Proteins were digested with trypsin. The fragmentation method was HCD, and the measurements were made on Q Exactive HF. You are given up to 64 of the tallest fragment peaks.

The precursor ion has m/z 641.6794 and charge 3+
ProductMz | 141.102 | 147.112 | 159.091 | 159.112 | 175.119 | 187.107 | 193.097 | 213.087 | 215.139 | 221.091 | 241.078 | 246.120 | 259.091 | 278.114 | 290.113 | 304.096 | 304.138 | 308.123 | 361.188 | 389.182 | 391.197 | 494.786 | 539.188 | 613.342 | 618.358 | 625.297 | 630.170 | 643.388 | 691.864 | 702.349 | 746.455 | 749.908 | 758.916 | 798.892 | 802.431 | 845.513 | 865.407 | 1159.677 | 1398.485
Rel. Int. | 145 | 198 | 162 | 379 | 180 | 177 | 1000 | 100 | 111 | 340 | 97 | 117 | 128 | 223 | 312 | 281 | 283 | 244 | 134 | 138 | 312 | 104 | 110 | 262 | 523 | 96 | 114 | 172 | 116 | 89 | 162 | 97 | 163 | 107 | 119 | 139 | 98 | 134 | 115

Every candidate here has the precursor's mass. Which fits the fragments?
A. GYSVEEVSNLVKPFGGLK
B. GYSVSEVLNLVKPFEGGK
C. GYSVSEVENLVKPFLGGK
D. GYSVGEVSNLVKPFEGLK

The answer is A.

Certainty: secure, 99%
Annotation: 193.097: a2+; 618.358: y6+; 159.112: y3++; 221.091: b2+; 290.113: b3-H2O+; 308.123: b3+; 147.112: y1+; 187.107: SV internal; 758.916: y14++; 746.455: y7+; 845.513: y8+; 389.182: b4-H2O+; 1159.677: y11+; 259.091: EE internal; 749.908: y14-H2O++